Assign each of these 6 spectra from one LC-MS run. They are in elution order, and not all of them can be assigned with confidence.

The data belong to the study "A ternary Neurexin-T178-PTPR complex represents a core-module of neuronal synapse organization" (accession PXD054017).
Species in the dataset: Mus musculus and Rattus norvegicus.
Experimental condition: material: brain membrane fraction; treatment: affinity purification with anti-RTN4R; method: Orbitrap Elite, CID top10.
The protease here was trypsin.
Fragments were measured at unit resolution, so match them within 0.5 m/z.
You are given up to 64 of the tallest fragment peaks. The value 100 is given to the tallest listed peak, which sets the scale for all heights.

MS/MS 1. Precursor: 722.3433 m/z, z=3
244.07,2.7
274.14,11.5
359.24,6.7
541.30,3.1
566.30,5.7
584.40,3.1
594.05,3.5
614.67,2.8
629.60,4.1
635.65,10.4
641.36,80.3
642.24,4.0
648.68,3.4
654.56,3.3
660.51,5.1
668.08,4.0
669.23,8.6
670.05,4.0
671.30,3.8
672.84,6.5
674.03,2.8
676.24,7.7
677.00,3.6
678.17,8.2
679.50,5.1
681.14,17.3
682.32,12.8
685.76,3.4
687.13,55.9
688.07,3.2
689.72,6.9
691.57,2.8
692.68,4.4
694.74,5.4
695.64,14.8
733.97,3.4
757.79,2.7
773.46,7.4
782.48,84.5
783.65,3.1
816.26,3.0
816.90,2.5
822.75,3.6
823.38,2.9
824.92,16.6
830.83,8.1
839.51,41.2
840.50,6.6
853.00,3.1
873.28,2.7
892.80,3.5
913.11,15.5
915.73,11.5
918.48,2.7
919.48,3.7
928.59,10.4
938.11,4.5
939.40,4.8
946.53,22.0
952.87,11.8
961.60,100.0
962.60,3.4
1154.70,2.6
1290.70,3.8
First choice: (+27.99)-SQPFNPDAAQANKNHQDVR
Match confidence: likely
Also possible: S(+27.99)QPFNPDAAQANKNHQDVR (unlikely)
The peaks do not settle the modification site.
Labelled peaks, taking the likeliest candidate:
244.07,2.7 = b2
274.14,11.5 = y2
359.24,6.7 = ?
541.30,3.1 = y9(2+)
566.30,5.7 = ?
584.40,3.1 = ?
594.05,3.5 = ?
614.67,2.8 = ?
629.60,4.1 = ?
635.65,10.4 = b12(2+) or y17-18(3+)
641.36,80.3 = ?
642.24,4.0 = ?
648.68,3.4 = ?
654.56,3.3 = ?
660.51,5.1 = ?
668.08,4.0 = ?
669.23,8.6 = ?
670.05,4.0 = ?
671.30,3.8 = ?
672.84,6.5 = ?
674.03,2.8 = ?
676.24,7.7 = ?
677.00,3.6 = ?
678.17,8.2 = y18-18(3+)
679.50,5.1 = ?
681.14,17.3 = b6-18
682.32,12.8 = ?
685.76,3.4 = ?
687.13,55.9 = ?
688.07,3.2 = ?
689.72,6.9 = ?
691.57,2.8 = ?
692.68,4.4 = ?
694.74,5.4 = ?
695.64,14.8 = ?
733.97,3.4 = y13(2+)
757.79,2.7 = ?
773.46,7.4 = ?
782.48,84.5 = y14(2+)
783.65,3.1 = ?
816.26,3.0 = ?
816.90,2.5 = ?
822.75,3.6 = ?
823.38,2.9 = ?
824.92,16.6 = b15(2+)
830.83,8.1 = y15-18(2+) or y15-17(2+)
839.51,41.2 = y15(2+)
840.50,6.6 = ?
853.00,3.1 = ?
873.28,2.7 = ?
892.80,3.5 = ?
913.11,15.5 = y16(2+)
915.73,11.5 = ?
918.48,2.7 = ?
919.48,3.7 = ?
928.59,10.4 = ?
938.11,4.5 = ?
939.40,4.8 = ?
946.53,22.0 = b17(2+)
952.87,11.8 = y17-18(2+) or y17-17(2+)
961.60,100.0 = y17(2+)
962.60,3.4 = ?
1154.70,2.6 = ?
1290.70,3.8 = ?

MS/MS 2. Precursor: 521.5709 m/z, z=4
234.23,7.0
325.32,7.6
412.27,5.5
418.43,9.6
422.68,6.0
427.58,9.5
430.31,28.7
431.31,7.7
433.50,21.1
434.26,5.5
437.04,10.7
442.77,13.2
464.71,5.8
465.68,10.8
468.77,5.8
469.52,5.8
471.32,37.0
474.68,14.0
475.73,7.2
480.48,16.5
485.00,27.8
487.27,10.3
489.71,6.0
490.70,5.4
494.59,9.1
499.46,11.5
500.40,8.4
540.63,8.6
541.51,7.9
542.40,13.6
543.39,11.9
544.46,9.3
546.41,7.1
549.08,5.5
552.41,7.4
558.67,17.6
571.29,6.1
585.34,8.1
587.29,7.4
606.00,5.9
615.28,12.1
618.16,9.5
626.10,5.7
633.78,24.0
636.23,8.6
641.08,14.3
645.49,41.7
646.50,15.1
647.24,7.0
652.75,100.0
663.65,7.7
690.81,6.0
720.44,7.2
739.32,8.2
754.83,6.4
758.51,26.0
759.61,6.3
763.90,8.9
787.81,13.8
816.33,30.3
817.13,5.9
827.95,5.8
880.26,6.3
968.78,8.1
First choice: KPVK(+57.02)PPVSPKPILSQPVSK
Match confidence: possible
Also possible: K(+57.02)PVKPPVSPKPILSQPVSK (unlikely); KPVKPPVSPK(+57.02)PILSQPVSK (unlikely)
The peaks do not settle the modification site.
Labelled peaks, taking the likeliest candidate:
234.23,7.0 = y2
325.32,7.6 = b3
412.27,5.5 = y4-18
418.43,9.6 = ?
422.68,6.0 = ?
427.58,9.5 = ?
430.31,28.7 = y4
431.31,7.7 = y4 13C
433.50,21.1 = ?
434.26,5.5 = ?
437.04,10.7 = ?
442.77,13.2 = ?
464.71,5.8 = ?
465.68,10.8 = ?
468.77,5.8 = ?
469.52,5.8 = ?
471.32,37.0 = ?
474.68,14.0 = ?
475.73,7.2 = ?
480.48,16.5 = ?
485.00,27.8 = y9(2+)
487.27,10.3 = ?
489.71,6.0 = ?
490.70,5.4 = ?
494.59,9.1 = b9(2+)
499.46,11.5 = ?
500.40,8.4 = ?
540.63,8.6 = ?
541.51,7.9 = ?
542.40,13.6 = ?
543.39,11.9 = ?
544.46,9.3 = ?
546.41,7.1 = ?
549.08,5.5 = y10(2+)
552.41,7.4 = ?
558.67,17.6 = b10(2+)
571.29,6.1 = ?
585.34,8.1 = ?
587.29,7.4 = ?
606.00,5.9 = ?
615.28,12.1 = ?
618.16,9.5 = ?
626.10,5.7 = ?
633.78,24.0 = ?
636.23,8.6 = ?
641.08,14.3 = y12(2+)
645.49,41.7 = y6
646.50,15.1 = y6 13C
647.24,7.0 = ?
652.75,100.0 = y18(3+)
663.65,7.7 = b12(2+)
690.81,6.0 = ?
720.44,7.2 = ?
739.32,8.2 = y14(2+)
754.83,6.4 = ?
758.51,26.0 = y7
759.61,6.3 = y7 13C
763.90,8.9 = b14(2+)
787.81,13.8 = y15(2+)
816.33,30.3 = ?
817.13,5.9 = ?
827.95,5.8 = ?
880.26,6.3 = y16(2+)
968.78,8.1 = y9

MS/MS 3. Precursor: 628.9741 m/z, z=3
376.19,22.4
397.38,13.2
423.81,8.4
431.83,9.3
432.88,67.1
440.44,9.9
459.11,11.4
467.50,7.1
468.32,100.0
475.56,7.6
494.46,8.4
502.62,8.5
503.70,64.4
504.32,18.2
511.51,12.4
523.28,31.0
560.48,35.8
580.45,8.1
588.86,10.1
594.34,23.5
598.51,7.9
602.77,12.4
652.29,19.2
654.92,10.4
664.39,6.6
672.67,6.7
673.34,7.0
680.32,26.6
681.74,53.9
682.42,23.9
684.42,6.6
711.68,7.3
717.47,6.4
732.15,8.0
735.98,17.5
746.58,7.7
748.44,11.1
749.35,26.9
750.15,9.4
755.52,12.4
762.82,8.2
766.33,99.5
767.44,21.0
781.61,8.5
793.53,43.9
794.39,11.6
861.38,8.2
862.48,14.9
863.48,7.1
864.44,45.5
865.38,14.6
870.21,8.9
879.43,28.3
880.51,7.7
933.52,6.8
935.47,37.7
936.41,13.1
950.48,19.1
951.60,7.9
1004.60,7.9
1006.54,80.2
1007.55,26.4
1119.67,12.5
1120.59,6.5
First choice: (+27.99)-GHTGIGELAAALNEFDNK
Match confidence: likely
Also possible: GHT(+27.99)GIGELAAALNEFDNK (unlikely)
The peaks do not settle the modification site.
Labelled peaks, taking the likeliest candidate:
376.19,22.4 = y3
397.38,13.2 = b8(2+)
423.81,8.4 = b9-18(2+)
431.83,9.3 = ?
432.88,67.1 = b9(2+)
440.44,9.9 = y7(2+)
459.11,11.4 = ?
467.50,7.1 = ?
468.32,100.0 = b10(2+)
475.56,7.6 = ?
494.46,8.4 = ?
502.62,8.5 = ?
503.70,64.4 = b11(2+)
504.32,18.2 = ?
511.51,12.4 = y9(2+)
523.28,31.0 = y4
560.48,35.8 = b12(2+)
580.45,8.1 = ?
588.86,10.1 = ?
594.34,23.5 = ?
598.51,7.9 = ?
602.77,12.4 = ?
652.29,19.2 = y5
654.92,10.4 = ?
664.39,6.6 = ?
672.67,6.7 = ?
673.34,7.0 = ?
680.32,26.6 = b7
681.74,53.9 = b14(2+)
682.42,23.9 = ?
684.42,6.6 = ?
711.68,7.3 = ?
717.47,6.4 = ?
732.15,8.0 = ?
735.98,17.5 = ?
746.58,7.7 = b15-18(2+)
748.44,11.1 = ?
749.35,26.9 = y6-17
750.15,9.4 = y6-17 13C
755.52,12.4 = b15(2+)
762.82,8.2 = ?
766.33,99.5 = y6
767.44,21.0 = y6 13C
781.61,8.5 = y15(2+)
793.53,43.9 = b8
794.39,11.6 = b8 13C
861.38,8.2 = ?
862.48,14.9 = ?
863.48,7.1 = ?
864.44,45.5 = b9
865.38,14.6 = b9 13C
870.21,8.9 = b17(2+)
879.43,28.3 = y7
880.51,7.7 = y7 13C
933.52,6.8 = y8-17
935.47,37.7 = b10
936.41,13.1 = b10 13C
950.48,19.1 = y8
951.60,7.9 = y8 13C
1004.60,7.9 = ?
1006.54,80.2 = b11
1007.55,26.4 = b11 13C
1119.67,12.5 = b12
1120.59,6.5 = b12 13C

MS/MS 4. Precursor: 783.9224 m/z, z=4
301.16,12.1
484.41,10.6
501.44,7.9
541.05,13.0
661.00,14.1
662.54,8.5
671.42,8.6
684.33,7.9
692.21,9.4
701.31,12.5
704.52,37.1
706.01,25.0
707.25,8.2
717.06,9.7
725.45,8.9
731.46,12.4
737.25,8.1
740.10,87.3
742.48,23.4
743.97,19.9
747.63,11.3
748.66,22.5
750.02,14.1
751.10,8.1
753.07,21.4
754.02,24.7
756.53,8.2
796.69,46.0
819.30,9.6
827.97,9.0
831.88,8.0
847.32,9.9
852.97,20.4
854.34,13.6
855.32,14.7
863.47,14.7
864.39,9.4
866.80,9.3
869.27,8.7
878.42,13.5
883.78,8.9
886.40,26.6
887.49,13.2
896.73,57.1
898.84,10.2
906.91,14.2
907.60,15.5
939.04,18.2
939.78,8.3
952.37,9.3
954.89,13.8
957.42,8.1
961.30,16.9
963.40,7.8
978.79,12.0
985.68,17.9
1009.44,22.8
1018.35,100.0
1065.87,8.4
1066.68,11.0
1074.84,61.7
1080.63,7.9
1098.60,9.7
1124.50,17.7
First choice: KNNQTN(+0.98)GQVLNESLIASLQHSLQLSLPGK
Match confidence: likely
Also possible: KNN(+0.98)QTNGQVLNESLIASLQHSLQLSLPGK (unlikely); KN(+0.98)NQTNGQVLNESLIASLQHSLQLSLPGK (unlikely); KNNQ(+0.98)TNGQVLNESLIASLQHSLQLSLPGK (unlikely)
The peaks do not settle the modification site.
Labelled peaks, taking the likeliest candidate:
301.16,12.1 = y3
484.41,10.6 = ?
501.44,7.9 = y5
541.05,13.0 = ?
661.00,14.1 = y12(2+)
662.54,8.5 = ?
671.42,8.6 = b12(2+)
684.33,7.9 = b6-17
692.21,9.4 = ?
701.31,12.5 = b6
704.52,37.1 = y13(2+)
706.01,25.0 = ?
707.25,8.2 = ?
717.06,9.7 = ?
725.45,8.9 = ?
731.46,12.4 = ?
737.25,8.1 = ?
740.10,87.3 = y14(2+)
742.48,23.4 = y7
743.97,19.9 = ?
747.63,11.3 = ?
748.66,22.5 = ?
750.02,14.1 = y21(3+)
751.10,8.1 = ?
753.07,21.4 = ?
754.02,24.7 = ?
756.53,8.2 = ?
796.69,46.0 = y15(2+)
819.30,9.6 = ?
827.97,9.0 = b15(2+)
831.88,8.0 = ?
847.32,9.9 = ?
852.97,20.4 = y16(2+)
854.34,13.6 = ?
855.32,14.7 = ?
863.47,14.7 = b16(2+)
864.39,9.4 = ?
866.80,9.3 = ?
869.27,8.7 = ?
878.42,13.5 = ?
883.78,8.9 = y25(3+)
886.40,26.6 = b8
887.49,13.2 = b8 13C
896.73,57.1 = y17(2+)
898.84,10.2 = ?
906.91,14.2 = b17(2+)
907.60,15.5 = ?
939.04,18.2 = ?
939.78,8.3 = ?
952.37,9.3 = ?
954.89,13.8 = ?
957.42,8.1 = ?
961.30,16.9 = y18(2+)
963.40,7.8 = b18(2+)
978.79,12.0 = ?
985.68,17.9 = b9
1009.44,22.8 = ?
1018.35,100.0 = y19(2+)
1065.87,8.4 = ?
1066.68,11.0 = ?
1074.84,61.7 = y20(2+)
1080.63,7.9 = b10-18
1098.60,9.7 = b10
1124.50,17.7 = y21(2+)

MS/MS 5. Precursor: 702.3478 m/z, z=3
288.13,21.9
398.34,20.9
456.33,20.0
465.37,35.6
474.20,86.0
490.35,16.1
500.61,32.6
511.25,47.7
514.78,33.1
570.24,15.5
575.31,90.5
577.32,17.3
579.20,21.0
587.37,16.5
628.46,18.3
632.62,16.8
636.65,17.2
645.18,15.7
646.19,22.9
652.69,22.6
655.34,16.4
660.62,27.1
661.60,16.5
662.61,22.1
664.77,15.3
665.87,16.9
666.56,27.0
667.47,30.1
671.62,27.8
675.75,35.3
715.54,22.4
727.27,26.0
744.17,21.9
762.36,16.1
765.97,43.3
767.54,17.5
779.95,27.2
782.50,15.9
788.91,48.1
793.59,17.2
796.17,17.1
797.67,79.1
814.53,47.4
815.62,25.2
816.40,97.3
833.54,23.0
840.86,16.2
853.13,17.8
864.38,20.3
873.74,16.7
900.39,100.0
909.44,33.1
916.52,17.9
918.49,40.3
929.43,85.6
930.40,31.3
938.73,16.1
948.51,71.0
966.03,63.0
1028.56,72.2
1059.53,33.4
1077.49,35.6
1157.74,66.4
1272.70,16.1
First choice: (+27.99)-LQQLFRDVEDEETWIR
Match confidence: probable
Labelled peaks:
288.13,21.9 = y2
398.34,20.9 = b3
456.33,20.0 = y3-18 or b7-18(2+)
465.37,35.6 = b7(2+)
474.20,86.0 = y3
490.35,16.1 = ?
500.61,32.6 = ?
511.25,47.7 = b4
514.78,33.1 = b8(2+)
570.24,15.5 = y13(3+) or b9-18(2+)
575.31,90.5 = y4
577.32,17.3 = ?
579.20,21.0 = b9(2+)
587.37,16.5 = ?
628.46,18.3 = ?
632.62,16.8 = ?
636.65,17.2 = ?
645.18,15.7 = ?
646.19,22.9 = y10(2+)
652.69,22.6 = ?
655.34,16.4 = ?
660.62,27.1 = ?
661.60,16.5 = ?
662.61,22.1 = ?
664.77,15.3 = ?
665.87,16.9 = ?
666.56,27.0 = ?
667.47,30.1 = ?
671.62,27.8 = ?
675.75,35.3 = ?
715.54,22.4 = y11-18(2+)
727.27,26.0 = ?
744.17,21.9 = ?
762.36,16.1 = ?
765.97,43.3 = b12(2+)
767.54,17.5 = ?
779.95,27.2 = ?
782.50,15.9 = ?
788.91,48.1 = ?
793.59,17.2 = ?
796.17,17.1 = ?
797.67,79.1 = y12(2+)
814.53,47.4 = b6
815.62,25.2 = b6 13C
816.40,97.3 = b13(2+)
833.54,23.0 = y6
840.86,16.2 = ?
853.13,17.8 = ?
864.38,20.3 = ?
873.74,16.7 = ?
900.39,100.0 = ?
909.44,33.1 = b14(2+)
916.52,17.9 = ?
918.49,40.3 = y14(2+)
929.43,85.6 = b7
930.40,31.3 = b7 13C
938.73,16.1 = ?
948.51,71.0 = y7
966.03,63.0 = b15(2+)
1028.56,72.2 = b8
1059.53,33.4 = ?
1077.49,35.6 = y8
1157.74,66.4 = b9
1272.70,16.1 = b10

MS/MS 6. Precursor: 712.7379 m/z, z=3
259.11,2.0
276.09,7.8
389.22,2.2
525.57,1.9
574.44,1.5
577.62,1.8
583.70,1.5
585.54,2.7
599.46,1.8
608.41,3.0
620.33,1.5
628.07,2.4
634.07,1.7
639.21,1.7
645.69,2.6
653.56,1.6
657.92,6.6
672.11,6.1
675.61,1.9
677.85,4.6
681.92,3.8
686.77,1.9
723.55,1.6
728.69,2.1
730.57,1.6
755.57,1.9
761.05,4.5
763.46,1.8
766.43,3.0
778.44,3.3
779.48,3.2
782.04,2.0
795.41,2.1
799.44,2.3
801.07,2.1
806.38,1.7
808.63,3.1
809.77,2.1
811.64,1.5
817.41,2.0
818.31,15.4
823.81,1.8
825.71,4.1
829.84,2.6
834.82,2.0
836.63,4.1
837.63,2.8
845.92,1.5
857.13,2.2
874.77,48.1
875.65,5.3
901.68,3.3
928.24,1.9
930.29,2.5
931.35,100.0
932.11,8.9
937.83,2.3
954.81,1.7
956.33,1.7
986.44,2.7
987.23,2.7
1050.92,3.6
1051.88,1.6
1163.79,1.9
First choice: FQILNDEIITILDK(+57.02)YLK
Match confidence: likely
Also possible: FQILNDEIITILD(+57.02)KYLK (unlikely)
The peaks do not settle the modification site.
Labelled peaks, taking the likeliest candidate:
259.11,2.0 = b2-17
276.09,7.8 = b2
389.22,2.2 = b3
525.57,1.9 = ?
574.44,1.5 = ?
577.62,1.8 = ?
583.70,1.5 = ?
585.54,2.7 = ?
599.46,1.8 = ?
608.41,3.0 = y4
620.33,1.5 = ?
628.07,2.4 = ?
634.07,1.7 = ?
639.21,1.7 = ?
645.69,2.6 = ?
653.56,1.6 = ?
657.92,6.6 = ?
672.11,6.1 = ?
675.61,1.9 = ?
677.85,4.6 = ?
681.92,3.8 = ?
686.77,1.9 = ?
723.55,1.6 = ?
728.69,2.1 = ?
730.57,1.6 = ?
755.57,1.9 = ?
761.05,4.5 = y12(2+)
763.46,1.8 = ?
766.43,3.0 = ?
778.44,3.3 = ?
779.48,3.2 = ?
782.04,2.0 = ?
795.41,2.1 = ?
799.44,2.3 = ?
801.07,2.1 = ?
806.38,1.7 = ?
808.63,3.1 = ?
809.77,2.1 = ?
811.64,1.5 = ?
817.41,2.0 = ?
818.31,15.4 = y13(2+)
823.81,1.8 = ?
825.71,4.1 = ?
829.84,2.6 = ?
834.82,2.0 = ?
836.63,4.1 = y6
837.63,2.8 = y6 13C
845.92,1.5 = ?
857.13,2.2 = ?
874.77,48.1 = y14(2+)
875.65,5.3 = ?
901.68,3.3 = ?
928.24,1.9 = ?
930.29,2.5 = ?
931.35,100.0 = y15(2+)
932.11,8.9 = ?
937.83,2.3 = ?
954.81,1.7 = ?
956.33,1.7 = ?
986.44,2.7 = ?
987.23,2.7 = ?
1050.92,3.6 = ?
1051.88,1.6 = ?
1163.79,1.9 = ?